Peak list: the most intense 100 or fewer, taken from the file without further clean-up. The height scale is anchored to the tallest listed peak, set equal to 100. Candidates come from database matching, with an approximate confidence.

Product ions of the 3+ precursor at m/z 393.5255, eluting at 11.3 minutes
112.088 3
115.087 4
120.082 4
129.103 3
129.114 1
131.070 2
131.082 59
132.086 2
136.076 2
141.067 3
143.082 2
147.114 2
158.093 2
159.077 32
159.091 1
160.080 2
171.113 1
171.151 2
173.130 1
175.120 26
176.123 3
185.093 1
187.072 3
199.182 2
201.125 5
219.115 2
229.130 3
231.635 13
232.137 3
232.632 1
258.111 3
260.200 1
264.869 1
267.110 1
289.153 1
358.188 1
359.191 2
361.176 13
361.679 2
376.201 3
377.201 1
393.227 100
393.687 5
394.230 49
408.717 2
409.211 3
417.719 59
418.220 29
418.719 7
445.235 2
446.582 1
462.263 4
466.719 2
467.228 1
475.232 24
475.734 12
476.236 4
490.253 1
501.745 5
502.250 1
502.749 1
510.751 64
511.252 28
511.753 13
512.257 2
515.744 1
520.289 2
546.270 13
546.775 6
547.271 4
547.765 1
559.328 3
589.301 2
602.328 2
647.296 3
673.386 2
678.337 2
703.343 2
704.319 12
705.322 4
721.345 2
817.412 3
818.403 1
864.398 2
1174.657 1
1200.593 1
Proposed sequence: SAADLGSDMRR
Match probability: 99%
Lower-ranked matches: n/a
Modifications: none
Molecular formula: C45H79N17O18S
Calculated monoisotopic mass: 1177.5510 Da
Precursor mass error: +3.1 ppm
Share of listed intensity explained: 67%
Bonds covered: 8 of 10
Neutral mass: 1177.555 Da
Interpreted peaks: 510.751: y(9)^2, 131.082: a(2), 417.719: y(7)^2, 159.077: b(2), 418.220: y(7)^2 isotope, 511.252: y(9)^2 isotope, 175.120: y(1), 475.232: y(8)^2, 231.635: y(3)^2, 546.270: y(10)^2, 511.753: y(9)^2 2nd isotope, 361.176: y(6)^2, 704.319: y(6)-17, 475.734: y(8)^2 isotope, 418.719: y(7)^2 2nd isotope, 546.775: y(10)^2 isotope, 501.745: y(9)-18^2, 462.263: y(3), 705.322: y(6)-17 isotope, 476.236: y(8)^2 2nd isotope, 115.087: internal AA-28, 232.137: y(3)^2 isotope, 647.296: y(5)-17, 176.123: y(1) isotope, 112.088: immonium R-17, 187.072: internal AD, 258.111: internal AAD, 141.067: b(2)-18, 361.679: y(6)^2 isotope, 512.257: y(9)^2 3rd isotope, 721.345: y(6), 160.080: b(2) isotope, 143.082: internal AA, 158.093: y(1)-17, 445.235: y(3)-17, 408.717: y(7)-18^2, 466.719: y(8)-17^2, 132.086: a(2) isotope, 502.749: y(9)-18^2 2nd isotope, 502.250: y(9)-18^2 isotope, 129.114: immonium R, 171.113: internal LG, 289.153: y(4)^2

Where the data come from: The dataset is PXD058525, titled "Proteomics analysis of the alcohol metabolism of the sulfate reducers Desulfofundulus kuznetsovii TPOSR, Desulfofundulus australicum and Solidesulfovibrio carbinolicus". Experimental condition: material: cells; genotype: wild type; treatment: electron donor: ethanol; dose: 20 mM; medium: sulfate basal medium with cobalt and vitamin B12; time: mid-exponential phase. The proteins underwent trypsin digestion. Instrument: Orbitrap Exploris 480, HCD.